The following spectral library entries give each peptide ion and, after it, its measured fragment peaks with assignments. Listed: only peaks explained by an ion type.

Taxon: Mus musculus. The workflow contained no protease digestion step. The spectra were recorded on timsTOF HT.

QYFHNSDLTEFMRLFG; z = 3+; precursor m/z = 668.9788
	770.401	100 y6+
	899.445	62 y7+
	623.336	49 y5+
	1000.490	47 y8+
	892.356	23 b7+
	544.747	19 b9-H2O++
	663.313	17 parent-NH3+++
	385.703	16 y6++
	437.681	15 b7-H2O++
	609.267	15 b10-H2O++
	553.753	14 b9++
	882.906	12 b14-H2O++
	857.404	10 y14++
	690.297	9 b5+
	1235.532	8 b10+
	545.740	8 b9-NH3++ M+1
	545.240	8 b9-NH3++
	503.224	7 b8++
	1089.466	7 b9-NH3+
	875.339	7 b7-NH3+
	673.263	6 b5-NH3+
	706.334	6 y12-H2O++
	1005.438	6 b8+
	494.225	5 b8-H2O++
	558.252	5 b4-H2O+
	835.375	5 b13++
	446.683	5 b7++
	760.302	5 b6-NH3+
	450.228	5 y7++
Reliability: very high, 99%

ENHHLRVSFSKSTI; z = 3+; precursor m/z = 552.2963
	546.623	100 parent-NH3+++
	546.296	66 parent-H2O+++
	706.397	10 y12++
	637.867	9 y11++
	569.333	7 y10++
	535.304	5 y5+
	512.793	5 y9++
	385.695	5 b6-NH3++
	394.204	5 b6++
	487.245	4 b8++
	595.800	3 b10-NH3++
	769.408	3 y7+
	478.245	3 b8-H2O++
	711.868	3 b12++
	668.351	3 b11++
Reliability: very high, 99%

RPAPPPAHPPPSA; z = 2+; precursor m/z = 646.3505
	824.455	100 b8+
	468.247	58 y5+
	371.195	27 y4+
	687.393	20 b7+
	412.728	13 b8++
	796.460	7 a8+
	637.838	5 parent-NH3++
	254.164	5 b2+
	558.306	4 b11++
	461.758	3 b9++ M+1
	461.258	3 b9++
	601.821	3 b12++
	185.094	3 internal PS
	669.388	2 b7-H2O+
	450.236	2 y5-H2O+
	274.137	2 y3+
	353.184	2 y4-H2O+
	806.433	2 b8-H2O+
	605.311	2 y6+
	921.505	2 b9+
	659.404	1 a7+
Reliability: very high, 98%

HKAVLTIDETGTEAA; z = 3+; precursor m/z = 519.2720
	689.358	100 b13-H2O++
	624.835	65 b12-H2O++
	554.803	64 b10++
	698.359	62 b13++
	504.283	29 b9++
	763.489	28 b7+
	733.881	23 b14++
	583.813	23 b11++ M+1
	725.365	22 b14-NH3++
	439.761	21 b8++
	633.842	21 b12++
	583.316	18 b11++
	574.802	17 b11-NH3++
	724.872	15 b14-H2O++
	689.848	15 b13-NH3++
Reliability: very high, 99%